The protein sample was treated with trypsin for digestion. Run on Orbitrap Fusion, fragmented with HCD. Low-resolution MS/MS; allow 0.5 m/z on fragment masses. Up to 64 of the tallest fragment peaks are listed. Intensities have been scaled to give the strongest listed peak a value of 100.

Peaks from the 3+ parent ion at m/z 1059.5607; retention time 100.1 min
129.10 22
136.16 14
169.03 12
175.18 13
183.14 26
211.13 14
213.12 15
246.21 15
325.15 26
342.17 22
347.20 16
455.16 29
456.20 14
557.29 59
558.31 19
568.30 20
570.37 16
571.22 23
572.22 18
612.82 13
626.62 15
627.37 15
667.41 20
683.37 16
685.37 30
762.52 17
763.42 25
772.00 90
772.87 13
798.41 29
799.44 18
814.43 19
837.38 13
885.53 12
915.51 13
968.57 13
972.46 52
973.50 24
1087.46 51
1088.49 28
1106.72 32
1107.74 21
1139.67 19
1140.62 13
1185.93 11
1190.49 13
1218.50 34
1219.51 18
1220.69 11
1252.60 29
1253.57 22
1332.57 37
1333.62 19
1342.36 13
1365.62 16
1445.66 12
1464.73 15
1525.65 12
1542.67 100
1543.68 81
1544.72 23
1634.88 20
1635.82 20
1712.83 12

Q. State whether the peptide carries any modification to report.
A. No modifications to list.

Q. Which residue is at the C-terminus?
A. R (arginine).

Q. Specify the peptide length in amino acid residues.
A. A total of 28 residues.

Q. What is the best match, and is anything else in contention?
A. LLKEWQPDEIIVGLPLNMDGTEQPLTAR
How sure: 99%
Competing matches: n/a

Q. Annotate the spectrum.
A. y1 = 175.18 | y2 = 246.21 | y3 = 347.20 | y5 = 557.29 | y6 = 685.37 | y7 = 814.43 | y8 = 915.51 | y9 = 972.46 | y10 = 1087.46 | y11 = 1218.50 | y12 = 1332.57 | y13 = 1445.66 | y14 = 1542.67 | y14++ = 772.00 | y16 = 1712.83 | y22++ = 1190.49 | b6 = 798.41 | b9 = 1139.67 | b9++ = 570.37 | b10 = 1252.60 | b11 = 1365.62 | b11++ = 683.37 | b12 = 1464.73 | b14 = 1634.88 | y14-NH3 = 1525.65 | y5 M+1 = 558.31 | b6 M+1 = 799.44 | y9 M+1 = 973.50 | y10 M+1 = 1088.49 | b9 M+1 = 1140.62 | y11 M+1 = 1219.51 | b10 M+1 = 1253.57 | y12 M+1 = 1333.62 | y14 M+1 = 1543.68 | b14 M+1 = 1635.82

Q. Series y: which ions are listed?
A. y1, y2, y3, y5, y6, y7, y8, y9, y10, y11, y12, y13, y14, y16 and y22.

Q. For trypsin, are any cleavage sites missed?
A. 1 missed, following K3.

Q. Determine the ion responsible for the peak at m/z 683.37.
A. mz=683.37; ion=b11++; description=the first 11 residues (LLKEWQPDEII), charge 2+